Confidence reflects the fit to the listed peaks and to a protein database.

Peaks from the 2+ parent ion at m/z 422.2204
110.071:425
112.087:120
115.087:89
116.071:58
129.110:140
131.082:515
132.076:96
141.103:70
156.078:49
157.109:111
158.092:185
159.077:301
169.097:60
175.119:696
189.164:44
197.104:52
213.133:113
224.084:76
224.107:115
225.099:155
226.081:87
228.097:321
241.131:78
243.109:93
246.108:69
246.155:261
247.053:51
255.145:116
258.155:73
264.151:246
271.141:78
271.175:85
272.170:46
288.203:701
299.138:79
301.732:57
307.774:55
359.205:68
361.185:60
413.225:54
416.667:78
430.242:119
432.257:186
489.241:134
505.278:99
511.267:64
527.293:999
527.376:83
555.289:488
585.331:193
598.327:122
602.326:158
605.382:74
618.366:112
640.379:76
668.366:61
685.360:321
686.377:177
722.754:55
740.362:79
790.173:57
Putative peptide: SASAPASPR (near certain)
Modifications: none
Intensity explained: 46%
Bonds covered: 7 of 8
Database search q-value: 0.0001
Protein match: Catenin delta-2 (CTNND2, Q9UQB3)
Position in protein: 1070-1078
Precursor neutral mass: 842.426 Da
Ion assignments: {"imm R-NH3": 112.09, "a2": 131.08, "AP-CO internal": 141.10, "y1-H2O": 157.11, "y1-NH3": 158.09, "b2": 159.08, "AP internal": 169.10, "y1": 175.12, "b3-H2O": 228.10, "b3": 246.11, "y2-NH3": 255.15, "y5(2+)": 264.15, "y2": 272.17, "b4-H2O": 299.14, "y3": 359.21, "y4": 430.24, "y5": 527.29, "y6": 598.33, "y7": 685.36}

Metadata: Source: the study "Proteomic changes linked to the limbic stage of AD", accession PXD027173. This sample is of Homo sapiens origin. Sample conditions: material: brain tissue, entorhinal cortex; clinical group: Alzheimer's disease (Braak stage III-IV); extract: NAS-d3 chemical acetylation, unenriched peptides (global proteome and acetylome). Proteolysis was carried out with trypsin. The spectra come from Q Exactive HF, and fragmentation was by HCD.